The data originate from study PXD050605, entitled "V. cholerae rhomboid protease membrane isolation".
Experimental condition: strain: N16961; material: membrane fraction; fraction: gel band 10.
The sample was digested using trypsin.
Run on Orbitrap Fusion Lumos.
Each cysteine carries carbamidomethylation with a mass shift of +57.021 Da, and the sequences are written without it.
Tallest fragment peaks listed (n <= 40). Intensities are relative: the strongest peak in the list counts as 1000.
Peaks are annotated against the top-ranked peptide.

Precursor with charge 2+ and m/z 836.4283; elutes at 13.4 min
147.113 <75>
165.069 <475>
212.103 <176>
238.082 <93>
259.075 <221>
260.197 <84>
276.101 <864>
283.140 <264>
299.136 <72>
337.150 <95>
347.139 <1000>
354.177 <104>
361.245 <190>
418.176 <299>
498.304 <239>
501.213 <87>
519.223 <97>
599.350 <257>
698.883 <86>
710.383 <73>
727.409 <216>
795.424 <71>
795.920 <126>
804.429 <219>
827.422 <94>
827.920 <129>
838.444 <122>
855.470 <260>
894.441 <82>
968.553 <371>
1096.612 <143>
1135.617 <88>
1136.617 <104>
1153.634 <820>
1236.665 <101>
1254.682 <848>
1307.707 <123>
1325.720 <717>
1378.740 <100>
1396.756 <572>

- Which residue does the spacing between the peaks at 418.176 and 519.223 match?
  The gap comes to 101.047. The residue that fits is threonine (T), residue mass 101.048.

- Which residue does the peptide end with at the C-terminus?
  That is lysine (K).

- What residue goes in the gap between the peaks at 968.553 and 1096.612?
  The peaks are 128.059 apart, matching glutamine (Q) with residue mass 128.059.

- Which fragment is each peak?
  {"y1 +K": 147.113, "y2 +L": 260.197, "y3 +T": 361.245, "y4 +H": 498.304, "y5 +T": 599.350, "y6 +Q": 727.409, "y7 +Q": 855.470, "y8 +L": 968.553, "y9 +Q": 1096.612, "y10 +G": 1153.634, "y11 +T": 1254.682, "y12 +A": 1325.720, "y13 +A": 1396.756, "y13²⁺": 698.883, "b2 +M(+15.99)Q": 276.101, "b3 +A": 347.139, "b4 +A": 418.176, "b5 +T": 519.223, "y6-NH3": 710.383, "y7-NH3": 838.444, "y10-H2O": 1135.617, "y10-NH3": 1136.617, "y11-H2O": 1236.665, "y12-H2O": 1307.707, "y13-H2O": 1378.740, "b2-CH4SO": 212.103, "b2-NH3": 259.075, "b3-CH4SO": 283.140, "b4-CH4SO": 354.177, "b5-H2O": 501.213, "p-CH4SO²⁺": 804.429, "p-H2O²⁺": 827.422, "p-NH3²⁺": 827.920}

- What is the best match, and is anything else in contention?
  M(+15.99)QAATGQLQQTHTLK
Confidence: 99%

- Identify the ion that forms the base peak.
  The ion b3 accounts for m/z 347.139: the first 3 residues (MQA), charge 1+.

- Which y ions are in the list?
  y1, y2, y3, y4, y5, y6, y7, y8, y9, y10, y11, y12 and y13.

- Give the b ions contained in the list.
  b2, b3, b4 and b5.

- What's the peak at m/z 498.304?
  m/z: 498.304 | Ion: y4 | Description: the last 4 residues (HTLK), charge 1+